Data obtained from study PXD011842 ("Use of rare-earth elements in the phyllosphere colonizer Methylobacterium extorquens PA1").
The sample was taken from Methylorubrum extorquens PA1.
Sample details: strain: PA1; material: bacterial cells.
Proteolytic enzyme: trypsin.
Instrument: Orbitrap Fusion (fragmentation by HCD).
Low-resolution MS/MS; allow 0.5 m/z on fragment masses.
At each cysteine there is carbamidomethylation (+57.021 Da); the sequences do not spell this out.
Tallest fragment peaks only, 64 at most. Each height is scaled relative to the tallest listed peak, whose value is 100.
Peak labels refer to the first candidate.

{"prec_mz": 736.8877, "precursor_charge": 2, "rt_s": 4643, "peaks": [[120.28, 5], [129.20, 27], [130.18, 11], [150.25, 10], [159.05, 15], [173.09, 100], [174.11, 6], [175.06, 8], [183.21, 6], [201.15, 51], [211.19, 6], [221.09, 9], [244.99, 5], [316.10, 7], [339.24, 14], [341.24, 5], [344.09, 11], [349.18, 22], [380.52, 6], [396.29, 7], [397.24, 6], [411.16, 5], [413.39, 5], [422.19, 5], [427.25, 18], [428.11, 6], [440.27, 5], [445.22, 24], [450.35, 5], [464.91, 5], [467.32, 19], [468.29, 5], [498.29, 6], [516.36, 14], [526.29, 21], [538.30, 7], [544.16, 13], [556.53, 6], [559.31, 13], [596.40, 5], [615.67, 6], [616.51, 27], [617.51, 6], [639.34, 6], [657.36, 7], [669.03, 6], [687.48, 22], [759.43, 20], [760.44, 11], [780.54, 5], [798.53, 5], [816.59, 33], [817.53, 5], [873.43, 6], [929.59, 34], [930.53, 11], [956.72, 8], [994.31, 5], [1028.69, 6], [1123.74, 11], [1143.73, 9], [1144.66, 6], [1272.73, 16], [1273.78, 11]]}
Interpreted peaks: 150.25 -> y1 | 173.09 -> a2 | 183.21 -> b2-H2O | 201.15 -> b2 | 221.09 -> y2 | 349.18 -> y3 | 427.25 -> b4-H2O | 428.11 -> b4-H2O isotope | 445.22 -> b4 | 516.36 -> a5 | 526.29 -> b5-H2O | 544.16 -> b5 | 559.31 -> y5 | 616.51 -> y6 | 617.51 -> y6 isotope | 639.34 -> b6-H2O | 657.36 -> b6 | 687.48 -> y7 | 798.53 -> y8-H2O | 816.59 -> y8 | 817.53 -> y8 isotope | 929.59 -> y9 | 930.53 -> y9 isotope | 1028.69 -> y10 | 1143.73 -> y11 | 1144.66 -> y11 isotope | 1272.73 -> y12 | 1273.78 -> y12 isotope
Best match: TVEDVIEAGPLKAM, 0.99
Precursor error: +1.1 ppm
Bond coverage: 11 of 13
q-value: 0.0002
Source protein: Alcohol dehydrogenase (adhA, Q49134)